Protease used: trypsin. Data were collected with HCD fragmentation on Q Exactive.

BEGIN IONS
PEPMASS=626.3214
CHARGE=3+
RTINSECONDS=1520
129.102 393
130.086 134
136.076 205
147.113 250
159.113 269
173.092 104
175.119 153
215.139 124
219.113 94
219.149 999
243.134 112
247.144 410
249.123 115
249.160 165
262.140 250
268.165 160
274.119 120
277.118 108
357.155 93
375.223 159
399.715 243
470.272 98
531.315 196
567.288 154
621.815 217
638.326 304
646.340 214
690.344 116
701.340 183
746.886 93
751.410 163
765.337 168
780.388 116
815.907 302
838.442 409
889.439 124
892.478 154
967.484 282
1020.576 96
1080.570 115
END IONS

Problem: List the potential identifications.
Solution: VFAAEDSHKFVN[Deamidated]GVLDK
Posterior probability: 99%

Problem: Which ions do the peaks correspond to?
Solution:
y1	147.113
y2	262.140
y3	375.223
y5	531.315
y6	646.340
y8	892.478
y9	1020.576
y14^2	780.388
y15^2	815.907
y16^2	889.439
b2	247.144
y1-H2O	129.102
y1-NH3	130.086
a2	219.149
int FA	219.113

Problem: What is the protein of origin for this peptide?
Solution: Transcription antitermination protein NusB (nusB, B6EIA0), residues 131 to 147.

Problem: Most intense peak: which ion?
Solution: Peak m/z 219.149 -> a2: the first 2 residues (VF), charge 1+, minus CO.

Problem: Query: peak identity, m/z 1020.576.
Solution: That's y9 at m/z 1020.576, in other words the last 9 residues (KFVNGVLDK), charge 1+.